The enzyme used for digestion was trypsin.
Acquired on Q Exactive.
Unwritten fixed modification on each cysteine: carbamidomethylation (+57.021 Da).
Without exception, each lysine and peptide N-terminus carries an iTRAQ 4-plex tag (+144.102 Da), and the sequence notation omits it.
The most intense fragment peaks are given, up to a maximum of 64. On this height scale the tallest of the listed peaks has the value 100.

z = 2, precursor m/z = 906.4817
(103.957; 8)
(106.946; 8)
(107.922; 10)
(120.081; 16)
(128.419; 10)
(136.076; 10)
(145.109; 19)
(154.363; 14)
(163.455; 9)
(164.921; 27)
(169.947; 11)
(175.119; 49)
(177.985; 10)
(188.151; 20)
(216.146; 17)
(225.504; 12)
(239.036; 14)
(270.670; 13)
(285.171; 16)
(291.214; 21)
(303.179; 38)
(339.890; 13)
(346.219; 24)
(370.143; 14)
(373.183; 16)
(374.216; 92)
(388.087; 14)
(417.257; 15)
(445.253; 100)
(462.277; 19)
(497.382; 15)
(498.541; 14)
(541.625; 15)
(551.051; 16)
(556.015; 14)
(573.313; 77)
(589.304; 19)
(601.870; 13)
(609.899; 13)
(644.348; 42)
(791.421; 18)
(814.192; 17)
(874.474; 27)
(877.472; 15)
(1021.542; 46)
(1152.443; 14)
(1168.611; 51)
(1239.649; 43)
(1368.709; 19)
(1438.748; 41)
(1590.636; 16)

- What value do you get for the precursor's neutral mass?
  It comes to 1810.949 Da, via (m/z − 1.00728) × 2.

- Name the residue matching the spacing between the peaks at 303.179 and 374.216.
  Delta = 71.037; match: alanine (A) (residue mass 71.037).

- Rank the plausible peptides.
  {"ASAAQAFFTIAGAASGAR": "high, 99%"}

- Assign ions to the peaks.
  120.08	immonium F
145.11	whole tag
175.12	y1
188.15	a1
216.15	b1
285.17	b2-H2O
303.18	b2
346.22	a3
373.18	y4-NH3
374.22	b3
417.26	a4
445.25	b4
573.31	b5
589.30	y7
644.35	b6
791.42	b7
874.47	y10
1021.54	y11
1168.61	y12
1239.65	y13
1438.75	y15

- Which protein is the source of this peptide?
  Ectonucleoside triphosphate diphosphohydrolase 6 (Entpd6, Q3U0P5), residues 37 to 54.

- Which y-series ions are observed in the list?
  y1, y7, y10, y11, y12, y13 and y15.

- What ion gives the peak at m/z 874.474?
  The signal at m/z 874.474 corresponds to y10, namely the last 10 residues (TIAGAASGAR), charge 1+.

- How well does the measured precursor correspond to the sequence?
  The calculated value is m/z 906.4797, and the resulting error is +2.2 ppm.